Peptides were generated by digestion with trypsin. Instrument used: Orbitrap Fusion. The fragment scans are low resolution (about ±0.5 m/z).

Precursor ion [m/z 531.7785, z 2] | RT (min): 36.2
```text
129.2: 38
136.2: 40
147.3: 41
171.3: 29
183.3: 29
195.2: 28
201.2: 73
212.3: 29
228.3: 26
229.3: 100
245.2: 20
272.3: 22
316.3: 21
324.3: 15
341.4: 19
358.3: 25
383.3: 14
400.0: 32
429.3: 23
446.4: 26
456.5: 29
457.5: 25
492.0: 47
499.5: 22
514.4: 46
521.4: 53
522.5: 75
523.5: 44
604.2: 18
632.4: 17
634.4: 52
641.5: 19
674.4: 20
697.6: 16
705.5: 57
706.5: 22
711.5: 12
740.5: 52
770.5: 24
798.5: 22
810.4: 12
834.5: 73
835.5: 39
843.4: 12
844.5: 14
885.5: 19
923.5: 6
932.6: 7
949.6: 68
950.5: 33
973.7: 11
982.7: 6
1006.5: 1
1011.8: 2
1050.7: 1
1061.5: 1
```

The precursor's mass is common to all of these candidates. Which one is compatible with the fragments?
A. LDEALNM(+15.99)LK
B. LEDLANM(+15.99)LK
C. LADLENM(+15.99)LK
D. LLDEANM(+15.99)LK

Answer: A (LDEALNM(+15.99)LK). b and y ions matched: 9 for A, 5 for B, 3 for C and 3 for D.

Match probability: 0.99
Fragment matches: 147.3 (y1), 521.4 (y4), 634.4 (y5), 705.5 (y6), 834.5 (y7), 949.6 (y8), 229.3 (b2), 358.3 (b3), 429.3 (b4), 129.2 (y1-H2O), 932.6 (y8-NH3), 201.2 (a2), 522.5 (p-H2O^2), 706.5 (y6 iso1), 835.5 (y7 iso1), 950.5 (y8 iso1)